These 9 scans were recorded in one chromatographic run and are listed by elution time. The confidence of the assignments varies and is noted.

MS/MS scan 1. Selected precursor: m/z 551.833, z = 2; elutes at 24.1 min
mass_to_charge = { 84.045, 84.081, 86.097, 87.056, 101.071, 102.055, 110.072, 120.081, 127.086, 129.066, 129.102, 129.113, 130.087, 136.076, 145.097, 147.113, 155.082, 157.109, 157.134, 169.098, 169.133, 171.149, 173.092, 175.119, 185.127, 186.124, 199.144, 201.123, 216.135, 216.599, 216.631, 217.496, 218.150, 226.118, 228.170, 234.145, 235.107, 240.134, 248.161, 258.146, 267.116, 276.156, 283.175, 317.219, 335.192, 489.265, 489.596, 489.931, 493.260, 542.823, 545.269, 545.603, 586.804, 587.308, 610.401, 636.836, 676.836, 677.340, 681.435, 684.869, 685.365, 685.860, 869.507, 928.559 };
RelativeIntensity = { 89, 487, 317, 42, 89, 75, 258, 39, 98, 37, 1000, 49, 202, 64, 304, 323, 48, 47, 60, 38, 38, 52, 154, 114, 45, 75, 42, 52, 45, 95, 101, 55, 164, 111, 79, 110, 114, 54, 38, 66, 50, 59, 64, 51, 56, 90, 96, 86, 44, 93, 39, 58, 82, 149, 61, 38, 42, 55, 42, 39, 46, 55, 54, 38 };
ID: RQIVIASTSK [high]
Modifications: none; Cleavages seen: 5 of 9; Protein: Deoxynucleotidyltransferase terminal-interacting protein 2 (Dnttip2, Q8R2M2); Residues: 102-111
Assignments: 84.05 Imm-Q-NH3, 84.08 Imm-K-NH3, 86.10 Imm-L/I, 101.07 Imm-Q, 129.10 y1-H2O, 129.11 a1, 130.09 y1-NH3, 147.11 y1, 216.14 y2-H2O, 234.15 y2, 335.19 y3, 493.26 y5, 542.82 precursor-H2O^2, 610.40 b5, 681.44 b6, 869.51 b8, 928.56 y9-H2O

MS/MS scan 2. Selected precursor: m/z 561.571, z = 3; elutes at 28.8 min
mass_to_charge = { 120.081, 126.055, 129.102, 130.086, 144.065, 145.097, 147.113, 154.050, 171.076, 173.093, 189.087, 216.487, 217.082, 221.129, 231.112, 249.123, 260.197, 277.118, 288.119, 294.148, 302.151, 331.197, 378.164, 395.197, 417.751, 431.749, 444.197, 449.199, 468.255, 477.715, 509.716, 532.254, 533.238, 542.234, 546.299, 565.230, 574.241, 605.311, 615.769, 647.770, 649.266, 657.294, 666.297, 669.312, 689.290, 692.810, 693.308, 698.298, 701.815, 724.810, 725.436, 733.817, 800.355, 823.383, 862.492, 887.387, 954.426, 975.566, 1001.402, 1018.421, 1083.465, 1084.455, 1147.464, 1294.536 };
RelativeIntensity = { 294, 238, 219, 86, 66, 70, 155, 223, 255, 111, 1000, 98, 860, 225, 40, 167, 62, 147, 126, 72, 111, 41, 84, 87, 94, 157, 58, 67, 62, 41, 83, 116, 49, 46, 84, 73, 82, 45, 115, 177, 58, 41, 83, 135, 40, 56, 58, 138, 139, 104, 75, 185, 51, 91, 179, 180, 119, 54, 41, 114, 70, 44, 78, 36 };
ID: SEATFEMSMHHTM[Oxidation]K [high]
Modifications: oxidation on M13; Cleavages seen: 12 of 13; Protein: E3 ubiquitin-protein ligase MYCBP2 (Mycbp2, Q7TPH6); Residues: 3210-3223
Assignments: 120.08 Imm-F, 129.10 y1-H2O, 130.09 y1-NH3, 145.10 internal AT-CO, 147.11 y1, 173.09 internal AT, 189.09 a2, 217.08 b2, 221.13 internal TF-CO, 231.11 internal TF-H2O, 249.12 internal TF, 277.12 y2-NH3, 288.12 b3, 294.15 y2, 331.20 y3-CH4SO, 378.16 y3-NH3, 395.20 y3, 444.20 y7^2, 468.26 y4-CH4SO, 477.72 y8-CH4SO^2, 509.72 y8^2, 532.25 y4, 565.23 y9-H2O^2, 574.24 y9^2, 605.31 y5-CH4SO, 615.77 y10-CH4SO^2, 647.77 y10^2, 666.30 y11-CH4SO^2, 669.31 y5, 689.29 y11-H2O^2, 698.30 y11^2, 701.82 y12-CH4SO^2, 724.81 y12-H2O^2, 733.82 y12^2, 800.36 y6, 823.38 y7-CH4SO, 887.39 y7, 954.43 y8-CH4SO, 1001.40 y8-NH3, 1018.42 y8, 1083.47 y9-CH4SO, 1147.46 y9, 1294.54 y10

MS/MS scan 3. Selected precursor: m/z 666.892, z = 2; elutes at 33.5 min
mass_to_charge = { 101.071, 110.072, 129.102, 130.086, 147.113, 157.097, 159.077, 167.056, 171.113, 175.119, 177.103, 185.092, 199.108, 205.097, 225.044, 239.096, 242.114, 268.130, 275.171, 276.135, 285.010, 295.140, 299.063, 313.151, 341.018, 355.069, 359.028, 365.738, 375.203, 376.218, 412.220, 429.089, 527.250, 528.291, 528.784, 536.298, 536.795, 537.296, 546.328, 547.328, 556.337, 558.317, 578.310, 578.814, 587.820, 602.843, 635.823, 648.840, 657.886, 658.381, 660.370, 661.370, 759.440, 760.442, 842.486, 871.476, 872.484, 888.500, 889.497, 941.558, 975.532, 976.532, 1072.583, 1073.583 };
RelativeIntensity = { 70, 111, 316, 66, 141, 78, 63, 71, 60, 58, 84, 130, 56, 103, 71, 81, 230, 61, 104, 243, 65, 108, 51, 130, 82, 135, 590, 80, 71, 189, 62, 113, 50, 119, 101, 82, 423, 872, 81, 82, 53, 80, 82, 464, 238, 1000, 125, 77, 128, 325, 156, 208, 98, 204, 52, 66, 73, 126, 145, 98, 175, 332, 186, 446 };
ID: GFAVVEIRSRAK [high]
Modifications: none; Cleavages seen: 6 of 11; Protein: HECT domain E3 ubiquitin protein ligase 4 (Hectd4, E9Q2E4); Residues: 3589-3600
Assignments: 129.10 y1-H2O, 130.09 y1-NH3, 147.11 y1, 177.10 a2, 205.10 b2, 276.14 b3, 365.74 y6^2, 375.20 b4, 556.34 y10-NH3^2, 558.32 b10^2, 657.89 precursor-H2O^2, 658.38 precursor-NH3^2, 842.49 y7-NH3, 941.56 y8-NH3
Probable co-eluting peptide: ASTPSQVNGITGAK [z=2] - 159.08 b2, 275.17 y3, 376.22 y4, 546.33 y6, 660.37 y7, 759.44 y8

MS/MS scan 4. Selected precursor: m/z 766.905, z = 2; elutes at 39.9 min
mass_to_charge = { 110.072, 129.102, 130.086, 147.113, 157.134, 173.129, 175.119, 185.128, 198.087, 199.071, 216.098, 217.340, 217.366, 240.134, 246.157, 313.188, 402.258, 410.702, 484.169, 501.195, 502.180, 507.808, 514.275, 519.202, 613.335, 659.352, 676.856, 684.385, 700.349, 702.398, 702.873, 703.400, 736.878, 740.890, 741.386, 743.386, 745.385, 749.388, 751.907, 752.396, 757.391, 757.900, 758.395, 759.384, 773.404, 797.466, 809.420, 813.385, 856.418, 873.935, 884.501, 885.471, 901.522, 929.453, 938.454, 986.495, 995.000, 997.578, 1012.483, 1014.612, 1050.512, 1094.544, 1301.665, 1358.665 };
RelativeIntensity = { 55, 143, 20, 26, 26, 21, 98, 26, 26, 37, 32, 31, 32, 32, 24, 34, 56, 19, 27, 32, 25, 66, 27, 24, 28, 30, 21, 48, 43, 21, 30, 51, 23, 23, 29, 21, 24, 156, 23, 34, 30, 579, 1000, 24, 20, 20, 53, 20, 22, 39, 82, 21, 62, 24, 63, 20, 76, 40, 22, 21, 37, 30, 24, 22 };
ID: QSSSEISLAVERAR [high]
Modifications: none; Cleavages seen: 7 of 13; Protein: Protein PRRC2A (Prrc2a, Q7TSC1); Residues: 453-466
Assignments: 157.13 internal LA-CO, 175.12 y1, 185.13 internal LA, 198.09 b2-H2O, 199.07 b2-NH3, 216.10 b2, 246.16 y2, 402.26 y3, 501.20 b5-H2O, 502.18 b5-NH3, 507.81 y9^2, 514.28 y4-NH3, 519.20 b5, 613.34 y5-NH3, 659.35 y12^2, 684.39 y6-NH3, 702.87 y13^2, 757.90 precursor-H2O^2, 758.40 precursor-NH3^2, 797.47 y7-NH3, 884.50 y8-NH3, 901.52 y8, 997.58 y9-NH3, 1014.61 y9

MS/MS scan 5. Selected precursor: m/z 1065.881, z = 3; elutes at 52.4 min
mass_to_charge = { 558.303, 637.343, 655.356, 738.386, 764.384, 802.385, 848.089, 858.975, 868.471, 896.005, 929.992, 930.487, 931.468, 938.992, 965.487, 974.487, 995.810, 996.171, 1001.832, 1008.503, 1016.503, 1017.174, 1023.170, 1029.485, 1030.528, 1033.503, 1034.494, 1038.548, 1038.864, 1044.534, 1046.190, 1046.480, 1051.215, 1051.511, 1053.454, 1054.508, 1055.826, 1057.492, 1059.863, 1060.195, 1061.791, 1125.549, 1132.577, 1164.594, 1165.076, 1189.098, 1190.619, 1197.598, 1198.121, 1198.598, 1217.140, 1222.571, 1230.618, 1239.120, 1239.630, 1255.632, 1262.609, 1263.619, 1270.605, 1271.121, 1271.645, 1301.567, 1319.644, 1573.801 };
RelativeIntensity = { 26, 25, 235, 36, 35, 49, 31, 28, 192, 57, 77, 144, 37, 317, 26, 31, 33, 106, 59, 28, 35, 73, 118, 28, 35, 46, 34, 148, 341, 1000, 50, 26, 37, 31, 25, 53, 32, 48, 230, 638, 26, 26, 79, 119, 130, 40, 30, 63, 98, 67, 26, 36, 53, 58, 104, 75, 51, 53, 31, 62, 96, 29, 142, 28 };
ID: VLMGRVPDRGGRPNEIEPPPPEM[Oxidation]PPWQK [fairly high]
Modifications: oxidation on M23; Cleavages seen: 8 of 27
Assignments: 558.30 y4, 655.36 y5, 802.39 y6, 868.47 b8, 929.99 b17-H2O^2, 930.49 b17-NH3^2, 938.99 b17^2, 1059.86 precursor-H2O^3, 1060.20 precursor-NH3^3, 1125.55 y9, 1132.58 y20-CH4SO^2, 1164.59 y20^2, 1189.10 b22-NH3^2, 1197.60 b22^2, 1222.57 y10, 1262.61 b23-NH3^2, 1270.61 y22^2, 1271.12 b23^2, 1319.64 y11

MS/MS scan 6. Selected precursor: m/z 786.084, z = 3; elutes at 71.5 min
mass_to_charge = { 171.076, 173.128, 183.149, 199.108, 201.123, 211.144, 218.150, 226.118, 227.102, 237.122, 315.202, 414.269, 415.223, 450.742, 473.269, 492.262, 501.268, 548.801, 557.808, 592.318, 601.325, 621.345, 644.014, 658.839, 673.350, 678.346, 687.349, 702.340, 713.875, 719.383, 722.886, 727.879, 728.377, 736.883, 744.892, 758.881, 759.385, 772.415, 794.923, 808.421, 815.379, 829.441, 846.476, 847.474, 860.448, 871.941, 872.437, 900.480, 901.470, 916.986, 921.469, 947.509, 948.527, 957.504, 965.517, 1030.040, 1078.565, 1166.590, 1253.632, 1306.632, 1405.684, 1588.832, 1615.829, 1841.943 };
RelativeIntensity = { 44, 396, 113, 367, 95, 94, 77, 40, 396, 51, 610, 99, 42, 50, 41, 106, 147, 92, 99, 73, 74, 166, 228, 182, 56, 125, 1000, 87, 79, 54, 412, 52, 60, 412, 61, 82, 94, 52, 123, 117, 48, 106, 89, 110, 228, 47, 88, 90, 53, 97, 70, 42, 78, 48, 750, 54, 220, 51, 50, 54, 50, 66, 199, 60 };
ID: SLPEPLMTYELHRDFIVPAK [fairly high]
Modifications: none; Cleavages seen: 9 of 19; Protein: Rho GTPase-activating protein 10 (Arhgap10, Q6Y5D8); Residues: 465-484
Assignments: 173.13 a2, 201.12 b2, 218.15 y2, 315.20 y3, 414.27 y4, 772.42 y7-NH3, 794.92 y13^2, 860.45 y14^2, 916.99 y15^2, 965.52 y16^2, 1030.04 y17^2, 1078.57 y18^2, 1588.83 y13

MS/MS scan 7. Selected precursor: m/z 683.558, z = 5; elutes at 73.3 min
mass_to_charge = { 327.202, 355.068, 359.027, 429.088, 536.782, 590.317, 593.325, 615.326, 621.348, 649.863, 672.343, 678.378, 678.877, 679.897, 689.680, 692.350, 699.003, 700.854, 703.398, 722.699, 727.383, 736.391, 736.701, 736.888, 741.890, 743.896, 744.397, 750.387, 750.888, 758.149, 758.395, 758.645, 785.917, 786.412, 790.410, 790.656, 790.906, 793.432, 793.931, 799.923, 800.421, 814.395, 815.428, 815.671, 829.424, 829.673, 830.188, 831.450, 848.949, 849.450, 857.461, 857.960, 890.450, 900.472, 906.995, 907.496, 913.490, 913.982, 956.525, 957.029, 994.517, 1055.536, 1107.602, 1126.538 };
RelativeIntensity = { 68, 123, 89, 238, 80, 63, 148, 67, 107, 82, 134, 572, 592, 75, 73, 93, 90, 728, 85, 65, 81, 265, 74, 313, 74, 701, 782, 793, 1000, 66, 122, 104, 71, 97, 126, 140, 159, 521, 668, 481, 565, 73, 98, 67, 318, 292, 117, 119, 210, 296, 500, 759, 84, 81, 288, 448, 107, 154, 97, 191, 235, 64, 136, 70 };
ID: VGVEFTLERSQITRDHMGHLLYQLVQSEK [low]
Assignments: 590.32 y5, 703.40 y6, 800.42 b14-NH3^2, 831.45 y7, 890.45 y15-H2O^2, 994.52 y8, 1107.60 y9

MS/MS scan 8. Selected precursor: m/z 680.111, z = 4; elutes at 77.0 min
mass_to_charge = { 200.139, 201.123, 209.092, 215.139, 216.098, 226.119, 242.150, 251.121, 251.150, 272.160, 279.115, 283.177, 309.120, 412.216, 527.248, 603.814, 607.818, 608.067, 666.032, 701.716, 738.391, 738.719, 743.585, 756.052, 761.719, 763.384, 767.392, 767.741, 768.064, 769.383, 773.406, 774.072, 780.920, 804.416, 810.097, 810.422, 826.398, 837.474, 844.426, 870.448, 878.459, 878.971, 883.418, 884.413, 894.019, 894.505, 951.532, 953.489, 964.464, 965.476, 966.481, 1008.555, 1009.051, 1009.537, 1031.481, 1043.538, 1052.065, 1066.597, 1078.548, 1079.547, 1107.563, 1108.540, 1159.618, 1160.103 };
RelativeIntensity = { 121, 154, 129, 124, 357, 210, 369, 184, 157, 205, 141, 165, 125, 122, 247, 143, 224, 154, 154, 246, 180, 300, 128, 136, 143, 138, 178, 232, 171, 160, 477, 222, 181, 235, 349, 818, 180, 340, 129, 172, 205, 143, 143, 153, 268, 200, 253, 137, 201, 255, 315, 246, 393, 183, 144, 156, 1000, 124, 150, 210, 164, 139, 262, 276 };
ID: SALQSQSNDLLEEVRFLREQVQK [fairly high]
Modifications: none; Cleavages seen: 8 of 22; Protein: A-kinase anchor protein 9 (Akap9, Q70FJ1); Residues: 503-525
Assignments: 272.16 b3, 701.72 y17^3, 773.41 y19^3, 780.92 y12^2, 837.47 y13^2, 894.02 y14^2, 951.53 y15^2, 1008.56 y16^2, 1009.05 y16^2 13C, 1043.54 y17-NH3^2, 1052.07 y17^2, 1159.62 y19^2

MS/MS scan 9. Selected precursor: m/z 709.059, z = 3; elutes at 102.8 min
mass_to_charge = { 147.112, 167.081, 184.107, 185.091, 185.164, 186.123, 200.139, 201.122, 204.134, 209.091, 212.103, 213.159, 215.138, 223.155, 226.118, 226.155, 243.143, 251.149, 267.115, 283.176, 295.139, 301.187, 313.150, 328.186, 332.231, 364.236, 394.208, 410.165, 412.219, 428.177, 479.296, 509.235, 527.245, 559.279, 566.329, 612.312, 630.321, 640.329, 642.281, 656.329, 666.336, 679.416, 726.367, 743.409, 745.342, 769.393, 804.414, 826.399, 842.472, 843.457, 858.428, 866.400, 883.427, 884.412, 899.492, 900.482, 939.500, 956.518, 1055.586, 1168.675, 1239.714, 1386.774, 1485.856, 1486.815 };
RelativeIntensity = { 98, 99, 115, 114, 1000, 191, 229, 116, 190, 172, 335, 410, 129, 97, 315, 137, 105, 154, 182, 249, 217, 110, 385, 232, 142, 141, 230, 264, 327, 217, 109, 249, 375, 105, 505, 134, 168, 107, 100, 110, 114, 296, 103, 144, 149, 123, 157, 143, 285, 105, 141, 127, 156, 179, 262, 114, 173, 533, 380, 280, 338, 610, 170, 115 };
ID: VLDPNTVFALVNYISFKGK [high]
Modifications: none; Cleavages seen: 15 of 18; Protein: Alpha-1-antiproteinase (SERPINA1, P34955); Residues: 197-215
Assignments: 147.11 y1, 184.11 internal PN-CO, 185.16 a2, 186.12 y2-H2O, 201.12 internal TV, 204.13 y2, 212.10 internal PN, 213.16 b2, 295.14 internal PNT-H2O, 313.15 internal PNT, 328.19 b3, 332.23 y3, 412.22 internal PNTV, 428.18 internal DPNT, 479.30 y4, 566.33 y5, 630.32 internal PNTVFA, 640.33 b6, 679.42 y6, 842.47 y7, 899.49 y16^2, 939.50 b9-H2O, 956.52 y8, 1055.59 y9, 1168.68 y10, 1239.71 y11, 1386.77 y12, 1485.86 y13

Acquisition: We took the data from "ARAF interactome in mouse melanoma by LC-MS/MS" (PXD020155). The biological source of the sample is Mus musculus. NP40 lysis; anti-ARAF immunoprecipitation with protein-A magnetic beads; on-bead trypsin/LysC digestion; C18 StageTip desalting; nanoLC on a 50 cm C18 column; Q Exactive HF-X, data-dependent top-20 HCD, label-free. Sample conditions: strain: NRAS-mutated mouse melanoma cells; material: cultured melanoma cells; medium: HAM F-12 with 10% fetal bovine serum; extract: anti-ARAF immunoprecipitation, on-bead tryptic digest. Proteins were subjected to digestion with trypsin. The peptide ions were fragmented by HCD; the mass spectrometer was Q Exactive HF-X.